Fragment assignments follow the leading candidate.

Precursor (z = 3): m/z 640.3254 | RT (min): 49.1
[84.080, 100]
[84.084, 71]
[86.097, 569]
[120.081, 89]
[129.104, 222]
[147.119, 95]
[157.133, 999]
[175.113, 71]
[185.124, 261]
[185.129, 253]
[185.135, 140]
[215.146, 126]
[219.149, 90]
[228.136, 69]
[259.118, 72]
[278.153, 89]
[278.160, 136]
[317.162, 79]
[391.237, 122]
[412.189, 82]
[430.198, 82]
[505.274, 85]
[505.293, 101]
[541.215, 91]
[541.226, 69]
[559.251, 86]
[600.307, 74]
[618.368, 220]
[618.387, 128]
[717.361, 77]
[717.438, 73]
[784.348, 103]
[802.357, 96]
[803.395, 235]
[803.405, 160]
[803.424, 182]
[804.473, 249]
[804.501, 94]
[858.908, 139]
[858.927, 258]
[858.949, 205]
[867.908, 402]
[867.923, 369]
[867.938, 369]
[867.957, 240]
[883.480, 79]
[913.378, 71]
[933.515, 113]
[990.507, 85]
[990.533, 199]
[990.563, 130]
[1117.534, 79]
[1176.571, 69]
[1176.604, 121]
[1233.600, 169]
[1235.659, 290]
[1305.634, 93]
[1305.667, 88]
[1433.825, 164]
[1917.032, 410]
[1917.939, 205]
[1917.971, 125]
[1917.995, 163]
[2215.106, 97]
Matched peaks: 84.080 -> immonium K-NH3; 86.097 -> immonium L/I; 129.104 -> y1-H2O; 157.133 -> a2; 185.129 -> b2; 278.153 -> y2; 391.237 -> y3; 430.198 -> EGDK internal; 505.274 -> y4; 559.251 -> DKEW internal; 618.368 -> y5; 717.438 -> y6; 803.405 -> y14++; 804.473 -> y7; 858.908 -> y15-H2O++; 867.923 -> y15++; 933.515 -> y8; 990.533 -> y9; 1176.604 -> y10; 1305.667 -> y11
Peptide matches:
#1 ALEGDKEWGESVLNLMK (confidence 99%)
Mods: none | Elemental formula: C84H135N21O28S | Calculated mass: 1917.9506 Da | Intensity explained: 41% | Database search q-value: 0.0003 | Protein: Elongation factor Tu (tuf, A0ABN8UYK9) | Protein positions: 180-196 | Protein's organism: Streptomyces globisporus | Neutral mass: 1917.954 Da

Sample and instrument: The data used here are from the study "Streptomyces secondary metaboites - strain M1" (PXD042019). The specimen is from Streptomyces globisporus. Recorded for this sample: strain: M1 (rhizosphere isolate); material: mycelium (intracellular proteins); time: 3 days; extract: tryptic/Lys-C peptides of TCA-precipitated protein. Digestion: trypsin. MS/MS acquired on TripleTOF 5600.